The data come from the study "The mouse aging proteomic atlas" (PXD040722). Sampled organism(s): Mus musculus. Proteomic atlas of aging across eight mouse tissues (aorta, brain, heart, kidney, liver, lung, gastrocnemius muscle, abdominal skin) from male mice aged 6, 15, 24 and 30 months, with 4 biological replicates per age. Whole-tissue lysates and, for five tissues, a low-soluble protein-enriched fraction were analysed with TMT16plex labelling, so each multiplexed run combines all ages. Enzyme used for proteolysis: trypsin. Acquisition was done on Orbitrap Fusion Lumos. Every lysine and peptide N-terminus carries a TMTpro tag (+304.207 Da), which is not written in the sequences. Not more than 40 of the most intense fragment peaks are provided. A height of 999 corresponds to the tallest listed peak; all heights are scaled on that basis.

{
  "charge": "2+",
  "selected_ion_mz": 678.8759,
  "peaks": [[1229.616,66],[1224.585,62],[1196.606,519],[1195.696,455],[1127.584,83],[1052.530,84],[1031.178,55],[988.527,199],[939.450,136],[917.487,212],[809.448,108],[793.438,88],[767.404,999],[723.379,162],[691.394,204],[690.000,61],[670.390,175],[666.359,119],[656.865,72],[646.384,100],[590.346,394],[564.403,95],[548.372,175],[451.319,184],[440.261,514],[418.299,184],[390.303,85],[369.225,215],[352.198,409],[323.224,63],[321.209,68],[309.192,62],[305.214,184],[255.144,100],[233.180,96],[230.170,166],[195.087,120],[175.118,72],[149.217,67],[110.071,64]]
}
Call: LGDTPEAPPR [0.99]
Modifications: only the fixed ones; Elemental formula: C53[13C]7H98N14[15N]2O19; Calculated monoisotopic mass: 1355.7370 Da; Bond coverage: 6 of 9; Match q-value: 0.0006; From protein: EH domain-binding protein 1-like protein 1 (Ehbp1l1, Q99MS7); Organism: Mus musculus; Observed mass: 1355.737 Da; Order not shown by the fragments: G2-D3, P5-E6
What each peak is: 175.118 = y1+, 255.144 = y2-NH3+, 305.214 = intact tag, 352.198 = y3-NH3+, 369.225 = y3+, 390.303 = a1+, 418.299 = b1+, 440.261 = y4+, 590.346 = b3+, 666.359 = y6+, 691.394 = b4+, 767.404 = y7+, 917.487 = b6+, 939.450 = y9+, 988.527 = b7+